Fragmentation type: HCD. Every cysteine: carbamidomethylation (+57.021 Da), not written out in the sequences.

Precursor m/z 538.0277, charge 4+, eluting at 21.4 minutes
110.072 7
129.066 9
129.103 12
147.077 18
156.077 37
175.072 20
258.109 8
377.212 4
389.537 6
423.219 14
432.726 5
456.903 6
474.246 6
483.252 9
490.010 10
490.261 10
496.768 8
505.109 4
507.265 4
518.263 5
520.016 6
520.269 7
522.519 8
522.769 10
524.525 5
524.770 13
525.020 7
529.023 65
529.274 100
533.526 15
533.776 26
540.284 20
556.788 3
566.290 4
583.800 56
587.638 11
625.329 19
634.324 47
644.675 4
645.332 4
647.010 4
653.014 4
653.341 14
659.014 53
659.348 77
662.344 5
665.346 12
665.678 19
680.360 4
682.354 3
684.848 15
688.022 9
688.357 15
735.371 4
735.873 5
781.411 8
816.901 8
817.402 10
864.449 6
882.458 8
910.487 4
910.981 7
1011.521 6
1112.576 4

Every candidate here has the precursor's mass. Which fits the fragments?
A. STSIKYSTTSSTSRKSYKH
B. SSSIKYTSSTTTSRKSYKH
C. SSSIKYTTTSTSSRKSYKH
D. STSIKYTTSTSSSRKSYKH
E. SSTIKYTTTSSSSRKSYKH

E, sequence SSTIKYTTTSSSSRKSYKH.

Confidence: 99%
Matched peaks:
imm H 110.07
a2 147.08
y1 156.08
b2 175.07
b3-H2O 258.11
y10 3+ 389.54
y11 3+ 423.22
b8-H2O 2+ 432.73
y12 3+ 456.90
b9-H2O 2+ 483.25
y8 2+ 496.77
precursor-H2O 4+ 533.53
precursor-NH3 4+ 533.78
y9 2+ 540.28
y10 2+ 583.80
y15 3+ 587.64
y16 3+ 625.33
y11 2+ 634.32
y5-NH3 645.33
y17 3+ 659.01
y17 3+ iso1 659.35
b18 3+ 665.35
b18 3+ iso1 665.68
b6 680.36
y12 2+ 684.85
y18 3+ 688.02
y18 3+ iso1 688.36
y13 2+ 735.37
y13 2+ iso1 735.87
b7 781.41
y14 2+ 816.90
y14 2+ iso1 817.40
b8-H2O 864.45
b8 882.46